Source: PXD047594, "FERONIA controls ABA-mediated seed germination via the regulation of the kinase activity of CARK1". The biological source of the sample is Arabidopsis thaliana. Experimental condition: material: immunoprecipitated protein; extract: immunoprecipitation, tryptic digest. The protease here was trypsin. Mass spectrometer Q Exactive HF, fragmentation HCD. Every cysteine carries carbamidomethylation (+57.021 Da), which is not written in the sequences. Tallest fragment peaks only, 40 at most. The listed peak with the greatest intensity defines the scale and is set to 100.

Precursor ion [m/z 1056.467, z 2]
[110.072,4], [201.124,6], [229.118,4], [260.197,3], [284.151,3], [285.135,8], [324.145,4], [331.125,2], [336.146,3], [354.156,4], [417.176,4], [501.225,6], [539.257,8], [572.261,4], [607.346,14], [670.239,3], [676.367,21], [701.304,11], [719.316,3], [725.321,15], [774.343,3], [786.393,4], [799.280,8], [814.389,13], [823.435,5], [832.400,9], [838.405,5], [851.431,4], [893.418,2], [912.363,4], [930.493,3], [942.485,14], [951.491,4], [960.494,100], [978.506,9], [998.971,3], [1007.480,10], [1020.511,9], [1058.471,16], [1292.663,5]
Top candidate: DITDNYGSKS(+79.97)LIGEGSYGR [80%]; alternatively DITDNYGS(+79.97)KSLIGEGSYGR [5%]
The doubt is over which residue is modified.
Annotation for the first candidate: 725.321 [y7], 1007.480 [p-H3PO4^2+], 1020.511 [y10-H3PO4], 539.257 [y5], 201.124 [a2], 838.405 [y8], 1292.663 [y13-H3PO4], 229.118 [b2], 951.491 [y9], 893.418 [y17-H3PO4^2+]